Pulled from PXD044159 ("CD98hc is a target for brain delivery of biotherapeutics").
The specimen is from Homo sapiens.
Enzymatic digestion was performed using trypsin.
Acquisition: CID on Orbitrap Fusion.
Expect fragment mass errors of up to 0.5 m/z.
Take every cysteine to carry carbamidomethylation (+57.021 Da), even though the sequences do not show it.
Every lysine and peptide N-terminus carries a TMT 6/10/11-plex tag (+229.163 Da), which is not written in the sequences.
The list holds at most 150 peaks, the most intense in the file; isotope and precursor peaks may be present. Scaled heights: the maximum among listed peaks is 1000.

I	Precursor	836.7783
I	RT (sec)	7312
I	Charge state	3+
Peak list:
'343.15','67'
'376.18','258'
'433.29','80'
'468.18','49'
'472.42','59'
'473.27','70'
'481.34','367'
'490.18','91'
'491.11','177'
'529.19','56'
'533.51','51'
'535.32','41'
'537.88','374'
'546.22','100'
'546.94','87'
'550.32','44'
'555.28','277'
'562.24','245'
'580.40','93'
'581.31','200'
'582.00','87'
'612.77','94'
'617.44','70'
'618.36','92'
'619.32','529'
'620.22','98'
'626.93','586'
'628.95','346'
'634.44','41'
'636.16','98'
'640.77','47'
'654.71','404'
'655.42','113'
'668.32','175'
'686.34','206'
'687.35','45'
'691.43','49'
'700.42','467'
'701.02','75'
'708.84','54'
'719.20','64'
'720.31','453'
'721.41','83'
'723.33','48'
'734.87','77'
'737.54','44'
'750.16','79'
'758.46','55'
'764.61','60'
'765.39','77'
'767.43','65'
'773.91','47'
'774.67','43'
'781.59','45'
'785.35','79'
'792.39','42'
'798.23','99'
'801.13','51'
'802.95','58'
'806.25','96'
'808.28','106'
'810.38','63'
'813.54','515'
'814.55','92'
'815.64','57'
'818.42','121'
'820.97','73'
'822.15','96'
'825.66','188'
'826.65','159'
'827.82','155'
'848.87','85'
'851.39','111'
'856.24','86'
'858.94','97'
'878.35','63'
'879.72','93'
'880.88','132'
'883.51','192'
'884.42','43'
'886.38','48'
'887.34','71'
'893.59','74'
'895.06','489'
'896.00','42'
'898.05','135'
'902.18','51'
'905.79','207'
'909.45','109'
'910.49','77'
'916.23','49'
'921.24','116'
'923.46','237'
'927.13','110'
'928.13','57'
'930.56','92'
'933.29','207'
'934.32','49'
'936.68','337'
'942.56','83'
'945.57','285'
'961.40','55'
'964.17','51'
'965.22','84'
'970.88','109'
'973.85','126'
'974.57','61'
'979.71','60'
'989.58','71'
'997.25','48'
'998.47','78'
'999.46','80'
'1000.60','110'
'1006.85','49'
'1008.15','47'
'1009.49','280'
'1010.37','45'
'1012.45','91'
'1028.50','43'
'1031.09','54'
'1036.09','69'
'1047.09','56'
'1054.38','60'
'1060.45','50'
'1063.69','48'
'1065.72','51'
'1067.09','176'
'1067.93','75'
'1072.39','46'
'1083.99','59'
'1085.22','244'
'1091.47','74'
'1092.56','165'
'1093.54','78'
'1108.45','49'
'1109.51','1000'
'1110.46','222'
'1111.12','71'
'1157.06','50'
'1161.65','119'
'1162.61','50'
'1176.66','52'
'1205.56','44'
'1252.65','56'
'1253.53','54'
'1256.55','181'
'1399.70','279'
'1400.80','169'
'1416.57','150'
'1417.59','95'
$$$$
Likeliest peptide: ITHSPLTICFPEYTGAN(deam)K
Confidence: 99%
Chemical formula: C108[13C]8H180N24[15N]2O33S
Precursor error: -0.2 ppm
Intensity explained: 50%
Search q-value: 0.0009
Protein: Guanine nucleotide-binding protein G(i) subunit alpha-2 (GNAI2, P04899)
Position in protein: 279-296
Protein's organism: Homo sapiens
Neutral mass: 2507.313 Da
Residues whose order the peaks leave open: T2-H3, P5-I8
Labelled peaks:
y1: 376.18
y2: 491.11
y3: 562.24
y4: 619.32
y5: 720.31
y6: 883.51
y7: 1012.45
y8: 1109.51
y8^2: 555.28
y9: 1256.55
y9^2: 628.95
y10: 1416.57
y10^2: 708.84
y14^2: 921.24
b1: 343.15
b3: 581.31
b4: 668.32
b8: 1092.56
b8^2: 546.94
b9: 1252.65
b9^2: 626.93
b10: 1399.70
b10^2: 700.42
b12^2: 813.54
b13^2: 895.06
b14^2: 945.57
b15^2: 973.85
b16^2: 1009.49
b17^2: 1067.09
y2-H2O: 473.27
y8-H2O: 1091.47
b14-H2O^2: 936.68
b16-H2O^2: 1000.60
y4 iso1: 620.22
y5 iso1: 721.41
y6 iso1: 884.42
b8 iso1: 1093.54
y8 iso1: 1110.46
b9 iso1: 1253.53
b10 iso1: 1400.80
y10 iso1: 1417.59